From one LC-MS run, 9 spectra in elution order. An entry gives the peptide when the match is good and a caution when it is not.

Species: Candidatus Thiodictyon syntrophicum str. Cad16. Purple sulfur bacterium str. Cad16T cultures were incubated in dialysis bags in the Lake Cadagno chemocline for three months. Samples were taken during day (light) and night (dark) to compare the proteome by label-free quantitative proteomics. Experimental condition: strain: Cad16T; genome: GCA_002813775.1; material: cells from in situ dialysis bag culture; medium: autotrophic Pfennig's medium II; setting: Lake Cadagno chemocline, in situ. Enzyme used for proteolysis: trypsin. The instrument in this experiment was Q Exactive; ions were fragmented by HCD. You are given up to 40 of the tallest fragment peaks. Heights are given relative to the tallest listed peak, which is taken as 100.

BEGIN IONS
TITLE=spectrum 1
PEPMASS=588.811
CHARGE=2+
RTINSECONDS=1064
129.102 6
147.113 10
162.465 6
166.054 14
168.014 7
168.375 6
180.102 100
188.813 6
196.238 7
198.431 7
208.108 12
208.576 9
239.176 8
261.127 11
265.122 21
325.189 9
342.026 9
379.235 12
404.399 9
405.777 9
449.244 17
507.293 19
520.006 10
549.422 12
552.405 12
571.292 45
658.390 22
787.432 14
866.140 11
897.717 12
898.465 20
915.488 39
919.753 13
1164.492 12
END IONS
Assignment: LM(ox)QEGGAQVVK with an M+1 precursor 0.90
Modifications: oxidation on M2 | Theoretical neutral mass: 1174.6016 Da | Cleavages seen: 4 of 10 | Measured neutral mass: 1175.607 Da (M+1 peak)
Fragment annotation: 129.102 -> y1-H2O+ | 147.113 -> y1+ | 261.127 -> b2+ | 325.189 -> b3-CH4SO+ | 449.244 -> y9-H2O++ | 658.390 -> y7+ | 787.432 -> y8+ | 898.465 -> y9-NH3+ | 915.488 -> y9+

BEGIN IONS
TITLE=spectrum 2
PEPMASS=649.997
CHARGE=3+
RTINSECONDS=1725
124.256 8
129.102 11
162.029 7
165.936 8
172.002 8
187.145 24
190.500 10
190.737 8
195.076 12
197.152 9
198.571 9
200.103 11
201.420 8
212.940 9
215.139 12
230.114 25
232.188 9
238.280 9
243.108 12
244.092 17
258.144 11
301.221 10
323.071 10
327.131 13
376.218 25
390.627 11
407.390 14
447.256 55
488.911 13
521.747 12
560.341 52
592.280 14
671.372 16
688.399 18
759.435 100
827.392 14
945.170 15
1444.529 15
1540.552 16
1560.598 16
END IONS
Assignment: LTQDTSAGANTQAQIATQK with an M+1 precursor 0.80; alternatively LTQDTSAGAN(deam)TQAQIATQK 0.05
The 1 Da shift has two readings: isotope or deamidation.
Measured neutral mass: 1946.969 Da (M+1 peak)
Fragment annotation for the leading candidate: 129.102 -> y1-H2O+ | 187.145 -> a2+ | 200.103 -> internal-QA | 215.139 -> b2+ | 230.114 -> internal-TQ | 243.108 -> internal-GAN | 244.092 -> internal-QD | 258.144 -> y2-NH3+ | 376.218 -> y3+ | 447.256 -> y4+ | 560.341 -> y5+ | 671.372 -> y6-NH3+ | 688.399 -> y6+ | 759.435 -> y7+ | 827.392 -> b9-H2O+

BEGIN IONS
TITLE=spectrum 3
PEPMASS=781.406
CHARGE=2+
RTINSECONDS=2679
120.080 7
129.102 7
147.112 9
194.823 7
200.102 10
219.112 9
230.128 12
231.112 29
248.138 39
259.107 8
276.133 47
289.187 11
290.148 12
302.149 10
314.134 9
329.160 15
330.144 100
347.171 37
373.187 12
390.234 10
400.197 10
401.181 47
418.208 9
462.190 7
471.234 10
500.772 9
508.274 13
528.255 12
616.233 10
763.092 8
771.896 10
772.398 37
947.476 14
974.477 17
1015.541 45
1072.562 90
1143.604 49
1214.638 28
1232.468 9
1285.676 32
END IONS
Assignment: QFAAAGPTDAQLTAAK with an M+1 precursor 0.99
Modifications: none | Theoretical neutral mass: 1559.7944 Da | Cleavages seen: 8 of 15 | Measured neutral mass: 1560.797 Da (M+1 peak)
Fragment annotation: 120.080 -> immonium F | 129.102 -> y1-H2O+ | 147.112 -> y1+ | 200.102 -> internal-AQ | 219.112 -> internal-FA | 248.138 -> a2+ | 259.107 -> b2-NH3+ | 276.133 -> b2+ | 289.187 -> y3+ | 290.148 -> internal-FAA | 314.134 -> internal-PTD | 329.160 -> b3-H2O+ | 330.144 -> b3-NH3+ | 347.171 -> b3+ | 390.234 -> y4+ | 400.197 -> b4-H2O+ | 401.181 -> b4-NH3+ | 418.208 -> b4+ | 471.234 -> b5-H2O+ | 508.274 -> y10++ | 528.255 -> b6-H2O+ | 771.896 -> parent-H2O++ | 772.398 -> parent-H2O++ 13C | 1015.541 -> y10+ | 1072.562 -> y11+ | 1143.604 -> y12+ | 1214.638 -> y13+ | 1285.676 -> y14+

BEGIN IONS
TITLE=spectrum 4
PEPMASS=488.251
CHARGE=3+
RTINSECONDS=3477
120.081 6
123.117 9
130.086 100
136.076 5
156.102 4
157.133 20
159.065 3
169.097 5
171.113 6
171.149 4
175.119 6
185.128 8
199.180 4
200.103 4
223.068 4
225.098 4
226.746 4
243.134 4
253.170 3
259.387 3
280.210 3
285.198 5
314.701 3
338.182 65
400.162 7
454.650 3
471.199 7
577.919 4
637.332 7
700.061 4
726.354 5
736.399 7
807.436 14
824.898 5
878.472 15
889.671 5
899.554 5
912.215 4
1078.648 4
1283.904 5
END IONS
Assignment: LAFDHAAVLADYR with an M+1 precursor 0.90
Modifications: none | Theoretical neutral mass: 1460.7412 Da | Cleavages seen: 7 of 12 | Measured neutral mass: 1461.731 Da (M+1 peak)
Fragment annotation: 120.081 -> immonium F | 136.076 -> immonium Y | 157.133 -> a2+ | 171.113 -> internal-AV | 175.119 -> y1+ | 185.128 -> b2+ | 338.182 -> y2+ | 400.162 -> internal-FDH | 471.199 -> internal-AFDH | 637.332 -> y5+ | 726.354 -> b7+ | 736.399 -> y6+ | 807.436 -> y7+ | 878.472 -> y8+

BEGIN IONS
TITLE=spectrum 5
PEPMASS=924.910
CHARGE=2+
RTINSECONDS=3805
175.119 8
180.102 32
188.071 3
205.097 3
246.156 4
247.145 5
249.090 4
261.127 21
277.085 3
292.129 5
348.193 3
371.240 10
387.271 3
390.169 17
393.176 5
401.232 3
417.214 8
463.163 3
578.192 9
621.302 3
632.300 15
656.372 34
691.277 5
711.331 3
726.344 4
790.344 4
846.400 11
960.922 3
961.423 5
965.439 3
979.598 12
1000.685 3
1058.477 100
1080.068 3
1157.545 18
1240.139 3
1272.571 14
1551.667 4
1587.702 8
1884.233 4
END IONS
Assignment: IM(ox)EWDVPDVDEQEAR with an M+1 precursor 0.99
Modifications: oxidation on M2 | Theoretical neutral mass: 1846.8043 Da | Cleavages seen: 10 of 14 | Measured neutral mass: 1847.805 Da (M+1 peak)
Fragment annotation: 175.119 -> y1+ | 246.156 -> y2+ | 249.090 -> internal-M(ox)E-CO | 261.127 -> b2+ | 277.085 -> internal-M(ox)E | 390.169 -> b3+ | 463.163 -> internal-M(ox)EW | 578.192 -> internal-M(ox)EWD | 632.300 -> y5+ | 691.277 -> b5+ | 726.344 -> b6-CH4SO+ | 790.344 -> b6+ | 846.400 -> y7+ | 961.423 -> y8+ | 1058.477 -> y9+ | 1157.545 -> y10+ | 1272.571 -> y11+ | 1587.702 -> y13+

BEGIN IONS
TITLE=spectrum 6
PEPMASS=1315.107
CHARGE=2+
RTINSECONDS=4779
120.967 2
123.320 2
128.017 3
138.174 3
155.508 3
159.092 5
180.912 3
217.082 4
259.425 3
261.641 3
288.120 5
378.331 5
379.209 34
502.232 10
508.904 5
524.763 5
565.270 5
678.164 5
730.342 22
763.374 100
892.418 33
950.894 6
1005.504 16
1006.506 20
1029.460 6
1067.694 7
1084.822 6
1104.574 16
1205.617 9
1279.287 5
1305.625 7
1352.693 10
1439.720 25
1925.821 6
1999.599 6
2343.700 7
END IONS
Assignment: TDATQEQTDAQSFTVLEPTADGFR with an M+1 precursor 0.85
Modifications: none | Theoretical neutral mass: 2627.1987 Da | Cleavages seen: 11 of 23 | Measured neutral mass: 2628.199 Da (M+1 peak)
Fragment annotation: 217.082 -> b2+ | 288.120 -> b3+ | 379.209 -> y3+ | 565.270 -> y5+ | 763.374 -> y7+ | 892.418 -> y8+ | 1005.504 -> y9+ | 1006.506 -> y9+ 13C | 1104.574 -> y10+ | 1205.617 -> y11+ | 1352.693 -> y12+ | 1439.720 -> y13+

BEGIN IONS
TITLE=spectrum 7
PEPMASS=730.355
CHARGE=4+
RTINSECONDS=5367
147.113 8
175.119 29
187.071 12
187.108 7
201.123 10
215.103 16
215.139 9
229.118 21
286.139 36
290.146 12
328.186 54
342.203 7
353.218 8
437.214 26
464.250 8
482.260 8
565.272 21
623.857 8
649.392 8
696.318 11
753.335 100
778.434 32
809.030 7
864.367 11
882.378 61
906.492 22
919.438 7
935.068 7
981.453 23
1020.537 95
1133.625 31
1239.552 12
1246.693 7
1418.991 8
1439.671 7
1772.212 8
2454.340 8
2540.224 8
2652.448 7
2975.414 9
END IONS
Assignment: EGVITVEEGTSLHNELEVVEGMQFDR with an M+1 precursor 0.90
Modifications: none | Theoretical neutral mass: 2916.3811 Da | Cleavages seen: 11 of 25 | Measured neutral mass: 2917.391 Da (M+1 peak)
Fragment annotation: 175.119 -> y1+ | 187.071 -> b2+ | 201.123 -> internal-TV | 215.139 -> internal-IT | 229.118 -> internal-VE | 286.139 -> b3+ | 290.146 -> y2+ | 328.186 -> internal-EVV | 342.203 -> internal-LEV | 437.214 -> y3+ | 482.260 -> b5-H2O+ | 565.272 -> y4+ | 696.318 -> y5+ | 753.335 -> y6+ | 864.367 -> y7-H2O+ | 882.378 -> y7+ | 919.438 -> b17++ | 981.453 -> y8+

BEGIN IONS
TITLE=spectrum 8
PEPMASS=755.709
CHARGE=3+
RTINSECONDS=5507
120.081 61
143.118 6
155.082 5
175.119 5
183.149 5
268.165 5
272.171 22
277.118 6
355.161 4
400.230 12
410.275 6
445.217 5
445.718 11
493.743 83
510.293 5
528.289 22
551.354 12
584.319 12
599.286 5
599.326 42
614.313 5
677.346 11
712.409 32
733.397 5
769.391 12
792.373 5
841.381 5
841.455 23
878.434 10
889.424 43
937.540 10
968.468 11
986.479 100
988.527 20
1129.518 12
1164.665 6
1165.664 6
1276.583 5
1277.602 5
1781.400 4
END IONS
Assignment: MPGAELGITSDGFFELAQQPR with an M+1 precursor 0.99
Modifications: none | Theoretical neutral mass: 2263.0943 Da | Cleavages seen: 11 of 20 | Measured neutral mass: 2264.105 Da (M+1 peak)
Fragment annotation: 120.081 -> immonium F | 155.082 -> internal-PG | 175.119 -> y1+ | 272.171 -> y2+ | 277.118 -> internal-FE | 355.161 -> internal-PGAE | 400.230 -> y3+ | 528.289 -> y4+ | 599.286 -> b6+ | 599.326 -> y5+ | 712.409 -> y6+ | 769.391 -> b8+ | 841.455 -> y7+ | 988.527 -> y8+ | 1129.518 -> b12+ | 1276.583 -> b13+

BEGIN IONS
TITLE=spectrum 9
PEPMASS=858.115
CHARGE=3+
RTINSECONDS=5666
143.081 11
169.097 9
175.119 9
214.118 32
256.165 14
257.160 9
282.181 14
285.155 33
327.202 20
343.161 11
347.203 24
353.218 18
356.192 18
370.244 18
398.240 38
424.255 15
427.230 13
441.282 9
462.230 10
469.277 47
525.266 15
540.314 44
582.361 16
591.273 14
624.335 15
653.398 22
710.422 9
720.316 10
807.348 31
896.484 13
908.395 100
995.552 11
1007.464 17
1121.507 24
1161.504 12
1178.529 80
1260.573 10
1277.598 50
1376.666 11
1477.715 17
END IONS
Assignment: AAAALAALGGEVVTVVGNVTSEEDTAR with an M+1 precursor 0.99
Modifications: none | Theoretical neutral mass: 2570.3188 Da | Cleavages seen: 23 of 26 | Measured neutral mass: 2571.323 Da (M+1 peak)
Fragment annotation: 143.081 -> b2+ | 175.119 -> y1+ | 214.118 -> b3+ | 256.165 -> internal-AAL | 257.160 -> a4+ | 285.155 -> b4+ | 327.202 -> internal-AAAL | 343.161 -> internal-GGEV | 347.203 -> y3+ | 370.244 -> a5+ | 398.240 -> b5+ | 441.282 -> a6+ | 462.230 -> y4+ | 469.277 -> b6+ | 540.314 -> b7+ | 591.273 -> y5+ | 653.398 -> b8+ | 710.422 -> b9+ | 720.316 -> y6+ | 807.348 -> y7+ | 896.484 -> b11+ | 908.395 -> y8+ | 995.552 -> b12+ | 1007.464 -> y9+ | 1121.507 -> y10+ | 1161.504 -> y11-NH3+ | 1178.529 -> y11+ | 1260.573 -> y12-NH3+ | 1277.598 -> y12+ | 1376.666 -> y13+ | 1477.715 -> y14+